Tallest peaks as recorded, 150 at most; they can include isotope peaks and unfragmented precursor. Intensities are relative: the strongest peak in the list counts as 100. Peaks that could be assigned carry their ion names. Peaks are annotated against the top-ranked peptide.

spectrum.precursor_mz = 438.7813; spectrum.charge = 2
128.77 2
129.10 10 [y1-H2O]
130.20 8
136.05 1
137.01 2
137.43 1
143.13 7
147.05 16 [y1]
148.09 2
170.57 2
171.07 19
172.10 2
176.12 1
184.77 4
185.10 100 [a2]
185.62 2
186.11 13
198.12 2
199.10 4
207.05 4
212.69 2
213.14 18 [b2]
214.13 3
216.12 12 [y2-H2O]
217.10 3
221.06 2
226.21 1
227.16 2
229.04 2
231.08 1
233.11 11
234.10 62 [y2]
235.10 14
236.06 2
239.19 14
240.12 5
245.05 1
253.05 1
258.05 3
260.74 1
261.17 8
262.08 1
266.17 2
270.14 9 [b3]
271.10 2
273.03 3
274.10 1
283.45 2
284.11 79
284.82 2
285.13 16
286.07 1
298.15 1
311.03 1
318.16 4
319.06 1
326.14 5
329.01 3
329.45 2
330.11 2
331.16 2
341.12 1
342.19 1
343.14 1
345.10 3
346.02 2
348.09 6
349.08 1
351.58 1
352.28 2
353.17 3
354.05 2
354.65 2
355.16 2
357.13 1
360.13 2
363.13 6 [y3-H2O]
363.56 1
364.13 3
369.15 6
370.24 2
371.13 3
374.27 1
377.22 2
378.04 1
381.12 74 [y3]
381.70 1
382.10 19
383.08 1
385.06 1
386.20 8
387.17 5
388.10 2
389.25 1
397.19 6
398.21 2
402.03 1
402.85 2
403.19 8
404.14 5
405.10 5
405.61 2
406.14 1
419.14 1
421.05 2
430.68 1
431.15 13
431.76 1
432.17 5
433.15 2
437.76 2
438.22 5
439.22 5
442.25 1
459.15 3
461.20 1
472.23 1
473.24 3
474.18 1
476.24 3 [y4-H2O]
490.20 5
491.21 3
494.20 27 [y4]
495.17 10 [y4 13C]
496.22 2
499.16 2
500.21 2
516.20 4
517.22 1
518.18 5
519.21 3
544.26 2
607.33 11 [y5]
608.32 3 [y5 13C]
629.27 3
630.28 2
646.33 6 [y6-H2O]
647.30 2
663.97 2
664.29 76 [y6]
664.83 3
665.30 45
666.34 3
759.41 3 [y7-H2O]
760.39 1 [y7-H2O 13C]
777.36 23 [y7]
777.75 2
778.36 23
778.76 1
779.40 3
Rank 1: VLGLLFSK (almost certain, 99%)
Modifications: none
Mass error: +0.0 ppm
Explained intensity: 45%
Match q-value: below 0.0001
Measured neutral mass: 875.548 Da
Order not shown by the fragments: none

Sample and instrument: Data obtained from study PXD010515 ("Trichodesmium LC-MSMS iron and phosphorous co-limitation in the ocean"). Source organism: Trichodesmium erythraeum IMS101. Conditions of this sample: strain: IMS101. The proteins underwent trypsin digestion. Tandem mass spectra were obtained on Orbitrap Fusion. Fragment m/z values are accurate only to about 0.5.